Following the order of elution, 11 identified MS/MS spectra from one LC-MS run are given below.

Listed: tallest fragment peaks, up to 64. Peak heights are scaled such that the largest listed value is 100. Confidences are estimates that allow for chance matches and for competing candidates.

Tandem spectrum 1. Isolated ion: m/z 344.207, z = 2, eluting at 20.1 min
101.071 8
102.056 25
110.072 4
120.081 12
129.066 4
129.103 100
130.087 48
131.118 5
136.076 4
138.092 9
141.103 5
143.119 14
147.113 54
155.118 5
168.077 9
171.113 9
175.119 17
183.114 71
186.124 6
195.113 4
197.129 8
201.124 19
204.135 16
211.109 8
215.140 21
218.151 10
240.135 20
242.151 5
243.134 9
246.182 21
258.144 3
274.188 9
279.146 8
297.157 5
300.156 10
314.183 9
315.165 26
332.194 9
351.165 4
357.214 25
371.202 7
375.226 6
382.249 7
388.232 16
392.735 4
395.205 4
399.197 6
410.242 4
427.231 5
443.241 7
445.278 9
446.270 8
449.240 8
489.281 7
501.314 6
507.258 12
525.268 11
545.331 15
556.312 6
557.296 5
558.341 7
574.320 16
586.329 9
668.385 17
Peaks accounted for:
m/z 102.056: imm(E)
m/z 129.103: y1-H2O
m/z 130.087: y1-NH3
m/z 147.113: y1
m/z 201.124: y2-NH3
m/z 215.140: a2
m/z 218.151: y2
m/z 242.151: int. GIA
m/z 243.134: b2
m/z 300.156: b3
m/z 445.278: y5
m/z 556.312: y6-H2O
m/z 557.296: y6-NH3
m/z 574.320: y6
Hits:
#1 LEGGIAK (confidence 0.98)
PTMs: none
Theoretical neutral mass: 686.3963 Da
Explained intensity: 39%
Cleavages seen: 5 of 6

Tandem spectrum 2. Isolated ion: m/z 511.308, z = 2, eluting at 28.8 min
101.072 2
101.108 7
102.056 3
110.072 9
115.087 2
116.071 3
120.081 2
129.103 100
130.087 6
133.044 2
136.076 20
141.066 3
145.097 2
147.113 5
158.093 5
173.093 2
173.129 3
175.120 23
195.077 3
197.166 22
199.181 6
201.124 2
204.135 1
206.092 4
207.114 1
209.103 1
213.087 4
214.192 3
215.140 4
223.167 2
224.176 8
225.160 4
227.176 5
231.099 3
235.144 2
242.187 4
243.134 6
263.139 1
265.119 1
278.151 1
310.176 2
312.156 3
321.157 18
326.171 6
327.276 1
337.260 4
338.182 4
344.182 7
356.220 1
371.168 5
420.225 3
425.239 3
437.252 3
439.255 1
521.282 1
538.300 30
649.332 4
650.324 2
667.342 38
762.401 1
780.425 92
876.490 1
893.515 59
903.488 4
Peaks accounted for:
m/z 101.108: a1
m/z 102.056: imm(E)
m/z 136.076: imm(Y)
m/z 158.093: y1-NH3
m/z 173.129: int. TV-CO
m/z 175.120: y1
m/z 199.181: int. LI-CO
m/z 201.124: int. TV
m/z 213.087: int. ET-H2O
m/z 214.192: a2
m/z 215.140: int. IE-CO
m/z 224.176: b2-H2O
m/z 225.160: b2-NH3
m/z 227.176: int. LI
m/z 231.099: int. ET
m/z 235.144: int. VY-CO
m/z 242.187: b2
m/z 243.134: int. IE
m/z 263.139: int. VY
m/z 321.157: y2-NH3
m/z 326.171: int. IET-H2O
m/z 327.276: a3
m/z 337.260: b3-H2O
m/z 338.182: y2
m/z 344.182: int. IET
m/z 356.220: int. LIE
m/z 420.225: y3-NH3
m/z 437.252: y3
m/z 538.300: y4
m/z 649.332: y5-H2O
m/z 667.342: y5
m/z 780.425: y6
m/z 876.490: y7-NH3
m/z 893.515: y7
Hits:
#1 KLIETVYR (confidence 0.99)
PTMs: none
Theoretical neutral mass: 1020.5968 Da
Explained intensity: 66%
Cleavages seen: 7 of 7

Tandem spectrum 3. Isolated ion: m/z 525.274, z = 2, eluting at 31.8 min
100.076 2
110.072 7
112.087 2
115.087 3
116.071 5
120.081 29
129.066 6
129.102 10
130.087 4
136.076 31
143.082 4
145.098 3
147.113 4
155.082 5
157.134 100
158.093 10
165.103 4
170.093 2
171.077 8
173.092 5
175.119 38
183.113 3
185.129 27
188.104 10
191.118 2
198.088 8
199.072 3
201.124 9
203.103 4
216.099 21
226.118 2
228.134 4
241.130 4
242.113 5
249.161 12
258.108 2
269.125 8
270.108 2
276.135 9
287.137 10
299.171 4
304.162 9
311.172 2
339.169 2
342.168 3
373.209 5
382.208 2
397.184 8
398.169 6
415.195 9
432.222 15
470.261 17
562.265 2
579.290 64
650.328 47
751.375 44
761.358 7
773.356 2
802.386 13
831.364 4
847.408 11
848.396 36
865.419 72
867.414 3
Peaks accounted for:
m/z 112.087: imm(R-NH3)
m/z 120.081: imm(F)
m/z 145.098: int. TA-CO
m/z 155.082: int. TA-H2O
m/z 157.134: a2
m/z 158.093: y1-NH3
m/z 173.092: int. TA
m/z 175.119: y1
m/z 185.129: b2
m/z 188.104: int. NT-CO
m/z 198.088: int. NT-H2O
m/z 216.099: int. NT
m/z 228.134: int. LN
m/z 258.108: int. QE
m/z 276.135: int. FQ
m/z 287.137: y2-NH3
m/z 299.171: b3
m/z 304.162: y2
m/z 382.208: b4-H2O
m/z 415.195: y3-NH3
m/z 432.222: y3
m/z 562.265: y4-NH3
m/z 579.290: y4
m/z 650.328: y5
m/z 751.375: y6
m/z 847.408: y7-H2O
m/z 848.396: y7-NH3
m/z 865.419: y7
Hits:
#1 ALNTAFQER (confidence 0.99)
PTMs: none
Theoretical neutral mass: 1048.5302 Da
Explained intensity: 74%
Cleavages seen: 7 of 8

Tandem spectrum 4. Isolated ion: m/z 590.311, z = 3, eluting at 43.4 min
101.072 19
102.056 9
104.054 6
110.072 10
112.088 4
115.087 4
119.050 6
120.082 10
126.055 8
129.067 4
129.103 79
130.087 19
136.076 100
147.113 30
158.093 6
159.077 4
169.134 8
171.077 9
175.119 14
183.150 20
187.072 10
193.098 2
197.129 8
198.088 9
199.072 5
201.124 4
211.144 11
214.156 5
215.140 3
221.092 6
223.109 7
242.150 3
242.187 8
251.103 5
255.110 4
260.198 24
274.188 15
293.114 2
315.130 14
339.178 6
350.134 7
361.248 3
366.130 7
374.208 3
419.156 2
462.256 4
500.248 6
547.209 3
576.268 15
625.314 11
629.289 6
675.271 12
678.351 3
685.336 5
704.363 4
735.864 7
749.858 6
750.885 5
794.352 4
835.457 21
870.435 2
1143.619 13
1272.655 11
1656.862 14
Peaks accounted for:
m/z 101.072: a1
m/z 102.056: imm(E)
m/z 129.103: y1-H2O
m/z 130.087: y1-NH3
m/z 136.076: imm(Y)
m/z 147.113: y1
m/z 198.088: b2-H2O
m/z 199.072: b2-NH3
m/z 242.187: y2-H2O
m/z 260.198: y2
m/z 315.130: int. GEQ
m/z 350.134: int. YGE
m/z 366.130: int. YSD
m/z 374.208: int. PIY
m/z 419.156: b4-NH3
m/z 462.256: y4
m/z 547.209: b5-H2O
m/z 576.268: int. PIYSD
m/z 625.314: y5
m/z 675.271: b6-H2O
m/z 835.457: y7
Hits:
#1 QSYGEQLKPIYSDIK (confidence 0.90)
PTMs: none
Theoretical neutral mass: 1767.9043 Da
Explained intensity: 58%
Cleavages seen: 5 of 14

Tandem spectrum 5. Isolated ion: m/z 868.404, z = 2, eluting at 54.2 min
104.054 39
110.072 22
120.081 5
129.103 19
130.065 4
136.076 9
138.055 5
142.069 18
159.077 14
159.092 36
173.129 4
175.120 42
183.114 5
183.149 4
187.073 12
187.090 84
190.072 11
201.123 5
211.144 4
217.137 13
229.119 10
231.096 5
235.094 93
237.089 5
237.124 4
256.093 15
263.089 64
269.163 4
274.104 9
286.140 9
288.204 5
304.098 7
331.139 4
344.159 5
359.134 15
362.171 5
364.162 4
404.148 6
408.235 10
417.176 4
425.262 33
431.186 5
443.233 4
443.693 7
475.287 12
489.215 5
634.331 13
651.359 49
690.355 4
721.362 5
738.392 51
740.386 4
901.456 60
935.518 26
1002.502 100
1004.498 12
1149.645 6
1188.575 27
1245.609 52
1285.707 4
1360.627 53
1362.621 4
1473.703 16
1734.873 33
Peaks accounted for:
m/z 104.054: imm(M)
m/z 110.072: imm(H)
m/z 136.076: imm(Y)
m/z 159.092: imm(W)
m/z 175.120: y1
m/z 201.123: int. ID-CO
m/z 229.119: int. ID
m/z 235.094: a2
m/z 263.089: b2
m/z 286.140: int. IDG
m/z 288.204: y2
m/z 359.134: int. DGW
m/z 364.162: int. PEH
m/z 408.235: y3-NH3
m/z 425.262: y3
m/z 634.331: y5-NH3
m/z 651.359: y5
m/z 721.362: y6-NH3
m/z 738.392: y6
m/z 901.456: y7
m/z 1002.502: y8
m/z 1188.575: y9
m/z 1245.609: y10
m/z 1360.627: y11
m/z 1473.703: y12
Hits:
#1 MMIDGWTYSPEHLR (confidence 0.99)
PTMs: none
Theoretical neutral mass: 1734.7858 Da
Explained intensity: 67%
Cleavages seen: 11 of 13

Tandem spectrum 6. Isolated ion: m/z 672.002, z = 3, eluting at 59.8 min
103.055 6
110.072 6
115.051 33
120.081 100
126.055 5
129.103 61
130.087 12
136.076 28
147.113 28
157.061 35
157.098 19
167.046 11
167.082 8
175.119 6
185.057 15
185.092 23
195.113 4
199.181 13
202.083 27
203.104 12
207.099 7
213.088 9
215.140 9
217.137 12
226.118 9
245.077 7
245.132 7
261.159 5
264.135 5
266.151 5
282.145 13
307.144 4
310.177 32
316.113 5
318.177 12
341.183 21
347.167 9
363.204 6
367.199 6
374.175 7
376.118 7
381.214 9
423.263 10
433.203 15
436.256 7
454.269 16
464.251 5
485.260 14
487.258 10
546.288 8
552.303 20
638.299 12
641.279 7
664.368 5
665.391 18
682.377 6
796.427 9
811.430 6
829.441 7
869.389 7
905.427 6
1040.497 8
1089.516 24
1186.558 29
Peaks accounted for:
m/z 120.081: imm(F)
m/z 129.103: y1-H2O
m/z 130.087: y1-NH3
m/z 136.076: imm(Y)
m/z 147.113: y1
m/z 185.057: b2-NH3
m/z 202.083: b2
m/z 310.177: y2
m/z 316.113: int. ADE
m/z 341.183: int. PDK
m/z 374.175: int. EMI
m/z 376.118: int. DEM
m/z 423.263: y3
m/z 454.269: int. PDKL
m/z 487.258: int. MIEI
m/z 552.303: y4
m/z 665.391: y5
m/z 796.427: y6
m/z 1040.497: y8
m/z 1089.516: b10
Hits:
#1 SNPDKLFTADEMIEIYK (confidence 0.99)
PTMs: none
Theoretical neutral mass: 2012.9765 Da
Explained intensity: 50%
Cleavages seen: 9 of 16

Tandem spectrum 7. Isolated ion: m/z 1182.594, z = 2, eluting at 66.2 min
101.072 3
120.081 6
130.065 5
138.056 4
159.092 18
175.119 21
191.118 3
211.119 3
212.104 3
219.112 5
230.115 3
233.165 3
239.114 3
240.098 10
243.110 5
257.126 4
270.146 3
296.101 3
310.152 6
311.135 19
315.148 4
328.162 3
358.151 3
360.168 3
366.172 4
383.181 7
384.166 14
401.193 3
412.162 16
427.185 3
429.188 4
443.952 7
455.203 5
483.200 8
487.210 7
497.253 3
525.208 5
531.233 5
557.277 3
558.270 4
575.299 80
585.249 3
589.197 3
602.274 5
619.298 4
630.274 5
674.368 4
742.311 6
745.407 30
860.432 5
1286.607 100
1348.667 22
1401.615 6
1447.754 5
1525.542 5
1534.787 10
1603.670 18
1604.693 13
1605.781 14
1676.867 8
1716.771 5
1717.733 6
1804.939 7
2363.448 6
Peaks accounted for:
m/z 101.072: a1
m/z 175.119: y1
m/z 239.114: b2-H2O
m/z 240.098: b2-NH3
m/z 257.126: b2
m/z 310.152: b3-H2O
m/z 311.135: b3-NH3
m/z 328.162: b3
m/z 742.311: b7-NH3
m/z 1401.615: b14-NH3
m/z 1447.754: y13
m/z 1534.787: y14
m/z 1676.867: y16
m/z 1804.939: y17
Hits:
#1 QQAMTQAASVTETASTIEEIVR (confidence 0.90)
PTMs: none
Theoretical neutral mass: 2363.1639 Da
Explained intensity: 18%
Cleavages seen: 7 of 21
Probably co-isolated: ANGWAFISDDPAEEDAVPTAMR/2 at m/z 1182.04, with b3 243.110, b4 429.188, y5 575.299, y6 674.368, y7 745.407, y8 860.432, y12 1286.607, y16 1716.771

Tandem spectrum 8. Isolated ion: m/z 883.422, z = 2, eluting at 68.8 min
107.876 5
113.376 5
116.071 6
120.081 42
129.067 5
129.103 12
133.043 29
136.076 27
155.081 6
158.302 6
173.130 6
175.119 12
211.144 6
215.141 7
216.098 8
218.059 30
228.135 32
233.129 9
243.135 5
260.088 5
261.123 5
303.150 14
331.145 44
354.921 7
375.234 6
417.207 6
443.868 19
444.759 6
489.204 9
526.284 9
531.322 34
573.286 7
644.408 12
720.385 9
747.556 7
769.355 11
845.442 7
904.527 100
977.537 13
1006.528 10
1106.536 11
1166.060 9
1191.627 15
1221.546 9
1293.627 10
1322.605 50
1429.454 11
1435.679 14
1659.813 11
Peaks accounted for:
m/z 133.043: a1
m/z 175.119: y1
m/z 218.059: b2
m/z 303.150: a3
m/z 331.145: b3
m/z 720.385: y6
m/z 1106.536: y10
m/z 1221.546: y11
m/z 1322.605: y12
m/z 1435.679: y13
Hits:
#1 C(cam)GLITDADAEMLMAVR (confidence 0.90)
PTMs: carbamidomethylation on C1
Theoretical neutral mass: 1764.8209 Da
Explained intensity: 30%
Cleavages seen: 7 of 15

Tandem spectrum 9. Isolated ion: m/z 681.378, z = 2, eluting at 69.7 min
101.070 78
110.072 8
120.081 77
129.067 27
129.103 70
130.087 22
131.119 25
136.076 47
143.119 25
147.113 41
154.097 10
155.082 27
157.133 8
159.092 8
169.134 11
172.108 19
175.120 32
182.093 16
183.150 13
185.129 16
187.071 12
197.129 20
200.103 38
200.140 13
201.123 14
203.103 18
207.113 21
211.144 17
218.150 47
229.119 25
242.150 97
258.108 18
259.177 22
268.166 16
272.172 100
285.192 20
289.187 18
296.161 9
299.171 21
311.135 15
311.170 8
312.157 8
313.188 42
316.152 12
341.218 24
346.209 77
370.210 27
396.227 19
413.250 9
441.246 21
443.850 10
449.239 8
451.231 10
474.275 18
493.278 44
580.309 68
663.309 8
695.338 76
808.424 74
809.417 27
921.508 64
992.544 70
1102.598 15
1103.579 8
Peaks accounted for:
m/z 101.070: a2
m/z 120.081: imm(F)
m/z 129.067: b2
m/z 129.103: y1-H2O
m/z 130.087: y1-NH3
m/z 147.113: y1
m/z 157.133: int. AI-CO
m/z 172.108: int. QA-CO
m/z 185.129: int. AI
m/z 200.103: int. QA
m/z 200.140: y2-H2O
m/z 201.123: y2-NH3
m/z 218.150: y2
m/z 229.119: int. LD
m/z 242.150: b3
m/z 289.187: y3
m/z 299.171: int. GLQ
m/z 313.188: int. LQA
m/z 316.152: int. LDS
m/z 346.209: y4
m/z 370.210: b4
m/z 413.250: a5
m/z 441.246: b5
m/z 493.278: y5
m/z 580.309: y6
m/z 695.338: y7
m/z 808.424: y8
m/z 921.508: y9
m/z 992.544: y10
m/z 1102.598: y11-H2O
m/z 1103.579: y11-NH3
Hits:
#1 AGLQAILDSFGAAK (confidence 0.99)
PTMs: none
Theoretical neutral mass: 1360.7351 Da
Explained intensity: 66%
Cleavages seen: 12 of 13

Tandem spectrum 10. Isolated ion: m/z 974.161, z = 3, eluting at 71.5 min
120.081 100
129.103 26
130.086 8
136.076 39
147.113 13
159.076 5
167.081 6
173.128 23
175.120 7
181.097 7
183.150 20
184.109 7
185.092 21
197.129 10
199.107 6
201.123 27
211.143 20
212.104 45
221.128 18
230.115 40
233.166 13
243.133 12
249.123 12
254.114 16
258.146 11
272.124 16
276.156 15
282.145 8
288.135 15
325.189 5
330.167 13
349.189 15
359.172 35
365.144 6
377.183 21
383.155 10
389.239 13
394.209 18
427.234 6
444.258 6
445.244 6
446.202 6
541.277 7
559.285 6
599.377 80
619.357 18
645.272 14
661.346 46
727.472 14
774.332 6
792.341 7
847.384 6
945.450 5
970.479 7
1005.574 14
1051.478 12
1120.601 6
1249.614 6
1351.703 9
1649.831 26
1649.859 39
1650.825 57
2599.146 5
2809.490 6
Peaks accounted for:
m/z 120.081: imm(F)
m/z 129.103: y1-H2O
m/z 130.086: y1-NH3
m/z 136.076: imm(Y)
m/z 147.113: y1
m/z 159.076: int. GT
m/z 173.128: int. IS-CO
m/z 181.097: int. PT-H2O
m/z 183.150: int. PI-CO
m/z 199.107: int. PT
m/z 201.123: int. IS
m/z 211.143: int. PI
m/z 212.104: b3-H2O
m/z 221.128: int. TF-CO
m/z 230.115: b3
m/z 243.133: int. LE
m/z 249.123: int. TF
m/z 258.146: y2-H2O
m/z 276.156: y2
m/z 330.167: int. SLE
m/z 349.189: a4
m/z 359.172: b4-H2O
m/z 377.183: b4
m/z 389.239: y3
m/z 559.285: b6-H2O
m/z 599.377: y5
m/z 645.272: int. PTTTED
m/z 727.472: y6
m/z 1005.574: y8
m/z 1120.601: y9
m/z 1649.859: y14
Hits:
#1 AGTFISLESTTYPTTTEDFMKPIIEK (confidence 0.90)
PTMs: none
Theoretical neutral mass: 2919.4463 Da
Explained intensity: 64%
Cleavages seen: 10 of 25

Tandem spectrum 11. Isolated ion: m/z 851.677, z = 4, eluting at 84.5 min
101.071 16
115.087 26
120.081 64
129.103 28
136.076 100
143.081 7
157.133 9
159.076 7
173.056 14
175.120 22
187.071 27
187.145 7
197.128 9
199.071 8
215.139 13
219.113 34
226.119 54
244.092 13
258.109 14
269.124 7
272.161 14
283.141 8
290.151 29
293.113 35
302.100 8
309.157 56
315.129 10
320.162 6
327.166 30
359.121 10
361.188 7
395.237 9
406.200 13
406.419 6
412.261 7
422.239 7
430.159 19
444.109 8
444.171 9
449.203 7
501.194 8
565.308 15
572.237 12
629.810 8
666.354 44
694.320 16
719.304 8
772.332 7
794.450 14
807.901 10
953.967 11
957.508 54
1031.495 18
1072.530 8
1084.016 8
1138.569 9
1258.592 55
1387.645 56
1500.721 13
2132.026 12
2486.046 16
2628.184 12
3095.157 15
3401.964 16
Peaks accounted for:
m/z 101.071: imm(Q)
m/z 115.087: int. AA-CO
m/z 120.081: imm(F)
m/z 136.076: imm(Y)
m/z 143.081: int. AA
m/z 159.076: int. TG
m/z 173.056: b2
m/z 175.120: y1
m/z 187.071: int. DA
m/z 187.145: int. TI-CO
m/z 197.128: int. TI-H2O
m/z 215.139: int. TI
m/z 219.113: int. AF
m/z 226.119: int. PQ
m/z 244.092: b3
m/z 258.109: int. ADA
m/z 272.161: int. TIG
m/z 290.151: int. AAF
m/z 293.113: int. YE
m/z 302.100: int. DAD
m/z 309.157: int. PQT-H2O
m/z 320.162: int. GVY
m/z 327.166: int. PQT
m/z 359.121: b4
m/z 361.188: int. AAAF
m/z 430.159: b5
m/z 449.203: int. GVYE
m/z 501.194: b6
m/z 565.308: y5
m/z 572.237: b7
m/z 629.810: y11^2
m/z 666.354: y6
m/z 694.320: y12^2
m/z 719.304: b8
m/z 772.332: b9-H2O
m/z 794.450: y7
m/z 957.508: y8
m/z 1031.495: y18^2
m/z 1072.530: y9
m/z 1138.569: y20^2
m/z 1258.592: y11
m/z 1387.645: y12
m/z 1500.721: y13
Hits:
#1 GDADAAAFAIPQTIGVYELLEGEDYKTGAVYR (confidence 0.99)
PTMs: none
Theoretical neutral mass: 3402.6620 Da
Explained intensity: 81%
Cleavages seen: 18 of 31

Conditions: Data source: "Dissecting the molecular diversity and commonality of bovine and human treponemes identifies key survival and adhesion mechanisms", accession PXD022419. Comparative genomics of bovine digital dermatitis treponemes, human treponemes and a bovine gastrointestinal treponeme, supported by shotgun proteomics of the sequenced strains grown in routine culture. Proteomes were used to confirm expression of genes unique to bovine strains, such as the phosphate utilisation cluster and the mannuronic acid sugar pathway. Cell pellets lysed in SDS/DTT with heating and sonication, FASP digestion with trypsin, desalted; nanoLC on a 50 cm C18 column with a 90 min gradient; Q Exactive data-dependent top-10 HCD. Sample details: material: cell pellet. The digesting enzyme was trypsin. The measurements were made on Q Exactive.